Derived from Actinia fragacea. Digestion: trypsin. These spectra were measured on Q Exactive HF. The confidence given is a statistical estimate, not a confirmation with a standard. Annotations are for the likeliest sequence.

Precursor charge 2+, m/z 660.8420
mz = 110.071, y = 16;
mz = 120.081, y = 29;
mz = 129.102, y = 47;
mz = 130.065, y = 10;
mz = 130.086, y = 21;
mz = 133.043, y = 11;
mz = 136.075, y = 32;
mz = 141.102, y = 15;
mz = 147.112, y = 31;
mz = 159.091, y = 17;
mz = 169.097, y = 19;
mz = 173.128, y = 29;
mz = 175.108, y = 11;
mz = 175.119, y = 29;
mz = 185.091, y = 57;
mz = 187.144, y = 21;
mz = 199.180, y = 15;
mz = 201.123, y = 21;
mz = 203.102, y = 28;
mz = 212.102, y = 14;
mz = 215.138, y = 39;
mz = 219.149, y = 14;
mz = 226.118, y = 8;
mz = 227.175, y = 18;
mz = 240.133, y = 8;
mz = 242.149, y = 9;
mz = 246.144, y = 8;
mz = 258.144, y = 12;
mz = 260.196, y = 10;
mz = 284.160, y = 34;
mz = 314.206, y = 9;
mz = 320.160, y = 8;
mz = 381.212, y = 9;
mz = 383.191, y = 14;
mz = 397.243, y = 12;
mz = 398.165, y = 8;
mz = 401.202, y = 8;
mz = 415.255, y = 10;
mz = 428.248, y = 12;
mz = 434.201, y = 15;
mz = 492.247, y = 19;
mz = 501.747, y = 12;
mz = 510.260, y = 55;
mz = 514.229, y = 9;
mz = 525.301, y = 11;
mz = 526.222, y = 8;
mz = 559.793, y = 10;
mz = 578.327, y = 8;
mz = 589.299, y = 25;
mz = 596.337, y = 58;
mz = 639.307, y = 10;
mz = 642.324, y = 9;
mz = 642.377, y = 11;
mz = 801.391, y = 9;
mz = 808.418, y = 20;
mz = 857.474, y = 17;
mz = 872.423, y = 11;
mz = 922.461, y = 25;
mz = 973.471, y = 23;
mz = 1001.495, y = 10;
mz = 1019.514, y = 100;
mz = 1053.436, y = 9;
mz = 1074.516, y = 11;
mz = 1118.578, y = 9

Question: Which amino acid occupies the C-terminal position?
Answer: K, lysine.

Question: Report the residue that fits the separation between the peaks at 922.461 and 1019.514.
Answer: A difference of 97.053 is observed; it matches proline (P), residue mass 97.053.

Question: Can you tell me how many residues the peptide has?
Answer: 12 residues in total.

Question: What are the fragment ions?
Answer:
147.11 y1
381.21 y3
808.42 y7
922.46 y8
1019.51 y9
510.26 y9++
1118.58 y10
559.79 y10++
203.10 b2
129.10 y1-H2O
130.09 y1-NH3
1001.50 y9-H2O
501.75 y9-NH3++
185.09 b2-H2O
284.16 b3-H2O
175.11 a2
398.17 int(PNGE)
526.22 int(PNGEQ)
639.31 int(PNGEQL)
120.08 immonium F

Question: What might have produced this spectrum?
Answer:
* TTVPNGEQLSFK - 99%

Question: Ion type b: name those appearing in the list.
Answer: b2.

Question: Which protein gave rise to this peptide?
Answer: Tyrosine-protein kinase receptor (LOC116295015, A0A6P8HTK6, Actinia tenebrosa), residues 548 to 559.

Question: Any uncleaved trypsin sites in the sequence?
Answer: Count: 0.

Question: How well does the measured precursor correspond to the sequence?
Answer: The m/z calculates to 660.8433, so the error is -2.0 ppm.